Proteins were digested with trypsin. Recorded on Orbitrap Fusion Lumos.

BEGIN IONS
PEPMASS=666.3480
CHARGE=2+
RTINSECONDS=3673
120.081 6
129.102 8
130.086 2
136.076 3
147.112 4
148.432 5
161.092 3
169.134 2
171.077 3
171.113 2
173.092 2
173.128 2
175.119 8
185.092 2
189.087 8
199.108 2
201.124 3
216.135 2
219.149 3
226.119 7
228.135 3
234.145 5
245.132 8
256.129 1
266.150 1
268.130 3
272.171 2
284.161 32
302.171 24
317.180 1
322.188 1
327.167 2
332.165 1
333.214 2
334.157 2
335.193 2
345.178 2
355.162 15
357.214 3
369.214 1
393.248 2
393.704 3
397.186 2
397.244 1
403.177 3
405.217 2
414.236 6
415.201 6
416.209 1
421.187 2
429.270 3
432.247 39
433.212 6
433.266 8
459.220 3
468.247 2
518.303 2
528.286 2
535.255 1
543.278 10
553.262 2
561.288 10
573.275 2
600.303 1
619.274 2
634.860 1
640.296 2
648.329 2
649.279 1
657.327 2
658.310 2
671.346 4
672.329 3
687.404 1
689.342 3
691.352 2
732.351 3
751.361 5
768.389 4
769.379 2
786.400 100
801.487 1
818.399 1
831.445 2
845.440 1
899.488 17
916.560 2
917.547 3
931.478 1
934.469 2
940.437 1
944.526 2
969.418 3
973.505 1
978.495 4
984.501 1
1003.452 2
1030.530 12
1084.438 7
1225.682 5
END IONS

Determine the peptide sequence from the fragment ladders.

The precursor at m/z 666.3480 with charge 2+ has a neutral mass of 1330.681 Da.

y series, read from the C-terminus, beginning at water plus a proton (19.018):
y1 147.112: +128.094 = K
y2 234.145: +87.033 = S
y3 335.193: +101.048 = T
y4 432.247: +97.054 = P
y5 561.288: +129.041 = E
y6 689.342: +128.054 = Q
y7 786.400: +97.058 = P
y8 899.488: +113.088 = L/I
y9 1030.530: +131.042 = M
Step from the last y ion to MH+: 301.16 = a stretch that the mass alone does not identify

In the b series, reading runs from the N-terminus and begins at a proton (1.007):
b2 189.087: +188.080 = a gap that could be G + M, or S + T
b3 302.171: +113.084 = L/I
b4 433.212: +131.041 = M

Putting the steps together: <188.080>LMLPQEPTSK. This is not a full sequence. L = Leu or Ile.

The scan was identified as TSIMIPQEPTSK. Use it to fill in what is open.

188.080: TS, 188.080 by calculation
Whole peptide: calculated 1330.680 Da, measured 1330.681.

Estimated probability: 99%
Assignments: y(1)-H2O 129.10 | y(1)-NH3 130.09 | y(1) 147.11 | a(2) 161.09 | b(2)-H2O 171.08 | internal-PT-CO 171.11 | internal-SI-CO 173.13 | b(2) 189.09 | internal-PT 199.11 | internal-SI 201.12 | y(2)-H2O 216.14 | internal-PQ 226.12 | y(2) 234.15 | internal-IM 245.13 | b(3)-H2O 284.16 | b(3) 302.17 | y(3)-H2O 317.18 | internal-SIM 332.17 | y(3) 335.19 | y(6)++ 345.18 | internal-PQE 355.16 | y(7)++ 393.70 | a(4) 405.22 | y(4)-H2O 414.24 | b(4)-H2O 415.20 | y(4) 432.25 | b(4) 433.21 | internal-IPQE 468.25 | b(5)-H2O 528.29 | y(5)-H2O 543.28 | internal-PQEPT 553.26 | y(5) 561.29 | internal-PQEPTS 640.30 | y(6)-H2O 671.35 | y(6)-NH3 672.33 | y(6) 689.34 | y(7)-H2O 768.39 | y(7)-NH3 769.38 | y(7) 786.40 | y(8) 899.49 | y(9) 1030.53